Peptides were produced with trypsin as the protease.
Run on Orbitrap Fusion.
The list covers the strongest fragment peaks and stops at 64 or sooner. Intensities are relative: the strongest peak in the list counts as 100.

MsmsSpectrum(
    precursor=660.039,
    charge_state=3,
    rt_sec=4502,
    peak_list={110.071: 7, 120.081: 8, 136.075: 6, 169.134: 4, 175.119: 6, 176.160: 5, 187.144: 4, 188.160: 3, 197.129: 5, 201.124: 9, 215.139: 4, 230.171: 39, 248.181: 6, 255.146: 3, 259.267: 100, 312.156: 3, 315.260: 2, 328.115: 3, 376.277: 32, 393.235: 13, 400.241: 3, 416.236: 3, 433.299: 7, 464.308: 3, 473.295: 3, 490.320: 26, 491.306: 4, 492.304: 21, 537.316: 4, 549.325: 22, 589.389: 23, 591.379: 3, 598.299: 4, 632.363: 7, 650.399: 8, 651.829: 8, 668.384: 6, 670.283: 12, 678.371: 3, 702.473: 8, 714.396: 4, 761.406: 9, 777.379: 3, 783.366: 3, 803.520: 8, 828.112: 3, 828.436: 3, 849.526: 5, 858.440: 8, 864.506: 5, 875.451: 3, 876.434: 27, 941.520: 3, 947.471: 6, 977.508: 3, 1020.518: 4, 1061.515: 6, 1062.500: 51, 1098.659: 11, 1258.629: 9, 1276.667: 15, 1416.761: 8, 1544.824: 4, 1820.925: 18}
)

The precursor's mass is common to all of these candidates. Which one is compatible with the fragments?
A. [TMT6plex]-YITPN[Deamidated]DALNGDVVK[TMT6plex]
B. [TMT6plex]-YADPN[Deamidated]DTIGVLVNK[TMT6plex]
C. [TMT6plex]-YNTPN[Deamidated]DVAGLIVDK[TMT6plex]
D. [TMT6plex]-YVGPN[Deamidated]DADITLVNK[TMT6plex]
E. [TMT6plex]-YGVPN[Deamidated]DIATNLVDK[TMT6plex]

Option: D; peptide: [TMT6plex]-YVGPN[Deamidated]DADITLVNK[TMT6plex]. Matched b and y ion counts: 2 for A, 5 for B, 3 for C, 12 for D and 6 for E.

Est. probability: 98%
Matched peaks: 136.08 immonium Y, 187.14 internal IT-CO, 197.13 internal IT-H2O, 215.14 internal IT, 230.17 cleaved tag, 328.12 internal PN[Deamidated]D, 376.28 y1, 393.24 b1, 464.31 a2, 473.30 y2-NH3, 490.32 y2, 492.30 b2, 549.33 b3, 589.39 y3, 702.47 y4, 761.41 b5, 803.52 y5, 876.43 b6, 947.47 b7, 1062.50 b8, 1258.63 b10-H2O